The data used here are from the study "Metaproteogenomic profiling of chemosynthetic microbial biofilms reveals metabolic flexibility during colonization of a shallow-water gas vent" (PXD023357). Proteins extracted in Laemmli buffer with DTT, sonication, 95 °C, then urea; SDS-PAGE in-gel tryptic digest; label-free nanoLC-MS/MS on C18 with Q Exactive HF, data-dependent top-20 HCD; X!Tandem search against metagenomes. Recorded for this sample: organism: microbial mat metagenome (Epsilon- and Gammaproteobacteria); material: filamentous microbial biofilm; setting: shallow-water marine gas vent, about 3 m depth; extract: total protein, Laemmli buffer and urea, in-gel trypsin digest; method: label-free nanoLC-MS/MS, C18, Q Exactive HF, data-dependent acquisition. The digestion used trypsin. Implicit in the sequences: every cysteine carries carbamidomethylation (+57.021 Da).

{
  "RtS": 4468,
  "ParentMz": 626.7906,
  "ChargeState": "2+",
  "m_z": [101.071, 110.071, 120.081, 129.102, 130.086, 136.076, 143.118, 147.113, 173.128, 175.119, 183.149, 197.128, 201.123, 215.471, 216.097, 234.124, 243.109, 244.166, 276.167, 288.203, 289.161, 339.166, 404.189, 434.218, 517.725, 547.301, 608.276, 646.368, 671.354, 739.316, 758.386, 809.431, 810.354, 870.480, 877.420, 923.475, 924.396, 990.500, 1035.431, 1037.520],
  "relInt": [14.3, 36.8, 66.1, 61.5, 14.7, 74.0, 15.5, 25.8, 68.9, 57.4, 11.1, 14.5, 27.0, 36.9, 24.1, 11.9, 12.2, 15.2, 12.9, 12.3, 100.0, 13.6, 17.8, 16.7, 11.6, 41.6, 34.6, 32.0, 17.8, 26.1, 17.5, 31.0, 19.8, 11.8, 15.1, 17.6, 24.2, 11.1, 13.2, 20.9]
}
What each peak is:
175.119 y1 +R
289.161 y2 +N
404.189 y3 +N[Deamidated]
608.276 y5 +GF
739.316 y6 +M
810.354 y7 +A
924.396 y8 +N
201.123 b2 +SI
1035.431 y9-NH3
173.128 a2
243.109 int QN
101.071 imm(Q)
120.081 imm(F)
Peptide: SIQNAMGFN[Deamidated]NR
Match confidence: probable, 90%
Not ruled out: SIQNAMGFNN[Deamidated]R [outside chance, 10%]
The peaks do not settle the modification site.
Monoisotopic mass: 1251.5666 Da
Observed mass: 1251.567 Da
Order not shown by the fragments: S1-I2, G7-F8